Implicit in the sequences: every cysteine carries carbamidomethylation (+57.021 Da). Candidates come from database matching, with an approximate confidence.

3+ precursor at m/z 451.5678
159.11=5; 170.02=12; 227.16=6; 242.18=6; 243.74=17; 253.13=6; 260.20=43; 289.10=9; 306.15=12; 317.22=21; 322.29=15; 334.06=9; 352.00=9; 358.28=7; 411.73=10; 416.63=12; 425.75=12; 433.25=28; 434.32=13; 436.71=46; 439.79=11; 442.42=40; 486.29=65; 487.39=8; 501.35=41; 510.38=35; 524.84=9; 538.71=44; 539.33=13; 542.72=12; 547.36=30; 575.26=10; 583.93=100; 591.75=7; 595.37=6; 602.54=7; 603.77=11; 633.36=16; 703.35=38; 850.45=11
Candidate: WFEEKFPEIK 0.99
PTMs: none; Formula: C67H93N13O17; Calculated mass: 1351.6812 Da; Precursor error: +0.2 ppm; Explained intensity: 46%; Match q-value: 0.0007; Measured neutral mass: 1351.682 Da; Order taken from the database: E3-K5, P7-E8
Interpreted peaks:
* 242.18 = y2-H2O
* 243.74 = y4(2+)
* 260.20 = y2
* 306.15 = a2
* 317.22 = y5(2+)
* 334.06 = b2
* 486.29 = y4
* 487.39 = y4 iso1
* 510.38 = y8(2+)
* 547.36 = b8(2+)
* 583.93 = y9(2+)
* 603.77 = b9(2+)
* 633.36 = y5

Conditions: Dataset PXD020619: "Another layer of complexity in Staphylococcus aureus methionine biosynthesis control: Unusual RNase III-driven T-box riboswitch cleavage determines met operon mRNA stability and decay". This one is from Staphylococcus aureus subsp. aureus str. Newman. Experimental condition: strain: Newman; material: cells; medium: chemically defined medium without methionine; treatment: methionine addition after methionine deprivation; dose: 10 mM methionine. Proteins were cut into peptides with trypsin. Expect fragment mass errors of up to 0.5 m/z.